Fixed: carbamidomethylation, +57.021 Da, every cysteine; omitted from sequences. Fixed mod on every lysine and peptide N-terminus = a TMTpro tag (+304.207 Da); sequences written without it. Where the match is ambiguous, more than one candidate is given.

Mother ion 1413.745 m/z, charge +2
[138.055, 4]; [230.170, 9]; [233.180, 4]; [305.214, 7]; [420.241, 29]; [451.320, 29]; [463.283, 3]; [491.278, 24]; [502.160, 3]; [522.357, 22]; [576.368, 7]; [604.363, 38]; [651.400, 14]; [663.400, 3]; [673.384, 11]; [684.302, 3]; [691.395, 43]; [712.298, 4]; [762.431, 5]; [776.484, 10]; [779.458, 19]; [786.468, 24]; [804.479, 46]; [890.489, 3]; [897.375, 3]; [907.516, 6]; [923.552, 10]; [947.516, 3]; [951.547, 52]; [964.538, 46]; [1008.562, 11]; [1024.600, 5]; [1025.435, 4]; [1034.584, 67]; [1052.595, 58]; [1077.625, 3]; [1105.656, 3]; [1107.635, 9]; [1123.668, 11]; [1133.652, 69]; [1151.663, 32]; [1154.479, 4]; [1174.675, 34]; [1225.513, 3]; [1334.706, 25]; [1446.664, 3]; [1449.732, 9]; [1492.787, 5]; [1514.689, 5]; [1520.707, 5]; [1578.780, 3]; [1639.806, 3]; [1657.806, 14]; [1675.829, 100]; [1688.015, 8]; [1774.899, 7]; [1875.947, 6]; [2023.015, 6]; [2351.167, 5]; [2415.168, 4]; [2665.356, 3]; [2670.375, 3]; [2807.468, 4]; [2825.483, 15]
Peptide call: DALSLFTVPEDCPIGQQEAK
Estimated confidence: 0.99
Modified residues: only the fixed ones
Explained intensity: 89%
Bond coverage: 19 of 19
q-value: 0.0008
Protein match: AMP deaminase (AMPD3, A0A9F5J1R5)
Residues: 36-55
Order not fixed by the main ion series: none
Peaks accounted for:
305.214 → whole tag
420.241 → b1
451.320 → y1
463.283 → a2
491.278 → b2
502.160 → internal PEDC
522.357 → y2
576.368 → a3
604.363 → b3
651.400 → y3
663.400 → a4
673.384 → b4-H2O
691.395 → b4
712.298 → internal PEDCPI
762.431 → y4-NH3
776.484 → a5
779.458 → y4
786.468 → b5-H2O
804.479 → b5
890.489 → y5-NH3
907.516 → y5
923.552 → a6
947.516 → y6-NH3
951.547 → b6
964.538 → y6
1024.600 → a7
1034.584 → b7-H2O
1052.595 → b7
1077.625 → y7
1123.668 → a8
1133.652 → b8-H2O
1151.663 → b8
1174.675 → y8
1334.706 → y9
1449.732 → y10
1492.787 → b11
1578.780 → y11
1657.806 → y12-H2O
1675.829 → y12
1774.899 → y13
1875.947 → y14
2023.015 → y15

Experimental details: The sample material stems from Python bivittatus. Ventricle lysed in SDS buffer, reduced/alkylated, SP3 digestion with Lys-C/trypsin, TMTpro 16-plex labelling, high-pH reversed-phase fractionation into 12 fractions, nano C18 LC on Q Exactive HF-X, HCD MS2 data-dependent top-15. Protease used: trypsin. Analysis was carried out on Q Exactive HF-X. Fragment m/z values are singly charged equivalents where a charge could be assigned, and as recorded otherwise.